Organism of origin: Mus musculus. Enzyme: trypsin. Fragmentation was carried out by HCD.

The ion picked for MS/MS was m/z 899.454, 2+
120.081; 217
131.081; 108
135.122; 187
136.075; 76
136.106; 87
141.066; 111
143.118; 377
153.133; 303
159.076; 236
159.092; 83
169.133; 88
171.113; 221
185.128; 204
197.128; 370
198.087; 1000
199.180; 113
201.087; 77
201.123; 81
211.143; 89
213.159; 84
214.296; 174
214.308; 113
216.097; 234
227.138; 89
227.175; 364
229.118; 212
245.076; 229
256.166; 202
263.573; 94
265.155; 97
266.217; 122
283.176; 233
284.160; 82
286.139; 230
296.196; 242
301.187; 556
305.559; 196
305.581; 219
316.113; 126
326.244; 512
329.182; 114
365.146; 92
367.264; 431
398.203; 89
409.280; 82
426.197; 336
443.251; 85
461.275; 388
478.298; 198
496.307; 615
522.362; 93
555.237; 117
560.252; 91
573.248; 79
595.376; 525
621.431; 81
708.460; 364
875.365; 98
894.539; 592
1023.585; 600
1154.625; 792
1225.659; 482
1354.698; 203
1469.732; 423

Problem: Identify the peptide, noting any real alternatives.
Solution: GTGLDEAMEWLVETLK[Label:13C(6)] [99%]

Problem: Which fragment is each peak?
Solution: a2 131.081, y1-H2O 135.122, y1-NH3 136.106, b2-H2O 141.066, int(GL-CO) 143.118, y1 153.133, b2 159.076, imm W 159.092, int(GL) 171.113, b3-H2O 198.087, int(EA) 201.087, int(LD-CO) 201.123, int(LV) 213.159, b3 216.097, int(LD) 229.118, int(DE) 245.076, y2 266.217, int(GLD) 286.139, a4 301.187, int(DEA) 316.113, b4 329.182, y3 367.264, b5-H2O 426.197, int(LVET) 443.251, y4-H2O 478.298, y4 496.307, b6-H2O 555.237, int(MEWL) 560.252, b6 573.248, y5 595.376, y6 708.460, y7 894.539, y8 1023.585, y9 1154.625, y10 1225.659, y11 1354.698, y12 1469.732

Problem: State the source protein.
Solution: ADP-ribosylation factor-like protein 1 (Arl1, P61211), residues 163 to 178.

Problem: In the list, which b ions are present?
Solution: b2, b3, b4 and b6.

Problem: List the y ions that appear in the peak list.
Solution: y1, y2, y3, y4, y5, y6, y7, y8, y9, y10, y11 and y12.

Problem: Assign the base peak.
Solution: The identity of the m/z 198.087 peak is b3-H2O: the first 3 residues (GTG), charge 1+ after loss of water.